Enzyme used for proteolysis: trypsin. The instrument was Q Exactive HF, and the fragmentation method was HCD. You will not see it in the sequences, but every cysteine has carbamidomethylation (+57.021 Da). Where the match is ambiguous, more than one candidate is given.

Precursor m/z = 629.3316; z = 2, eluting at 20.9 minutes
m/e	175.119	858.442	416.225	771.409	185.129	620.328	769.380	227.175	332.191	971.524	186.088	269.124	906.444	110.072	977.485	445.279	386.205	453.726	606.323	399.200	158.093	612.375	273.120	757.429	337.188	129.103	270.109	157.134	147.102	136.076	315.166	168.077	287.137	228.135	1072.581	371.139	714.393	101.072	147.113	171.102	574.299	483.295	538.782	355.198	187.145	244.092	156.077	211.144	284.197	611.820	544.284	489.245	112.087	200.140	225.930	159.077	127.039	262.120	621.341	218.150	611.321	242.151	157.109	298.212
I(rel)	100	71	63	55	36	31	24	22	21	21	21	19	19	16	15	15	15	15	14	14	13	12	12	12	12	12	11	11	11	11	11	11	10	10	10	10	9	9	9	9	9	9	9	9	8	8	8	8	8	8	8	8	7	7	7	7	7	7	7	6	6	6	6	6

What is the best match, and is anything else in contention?
QGTLSGGLQPGSR
Certainty: very strong, 99%

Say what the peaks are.
175.119 y1, 858.442 y9, 416.225 y4, 771.409 y8, 620.328 precursor-H2O^2, 971.524 y10, 186.088 b2, 269.124 b3-H2O, 386.205 y8^2, 399.200 y4-NH3, 158.093 a2, 270.109 b3-NH3, 315.166 int(LSGG), 168.077 b2-H2O, 287.137 b3, 228.135 int(GGL), 1072.581 y11, 714.393 y7, 101.072 a1, 544.284 y5, 112.087 immonium R-NH3, 159.077 int(GT), 242.151 int(LQ), 157.109 y1-H2O

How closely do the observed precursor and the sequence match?
The theoretical m/z is 629.3309, which gives an error of +1.1 ppm.

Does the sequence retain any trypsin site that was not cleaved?
It has none.

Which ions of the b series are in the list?
b2 and b3.

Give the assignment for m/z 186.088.
The peak at m/z 186.088 comes from b2, that is, the first 2 residues (QG), charge 1+.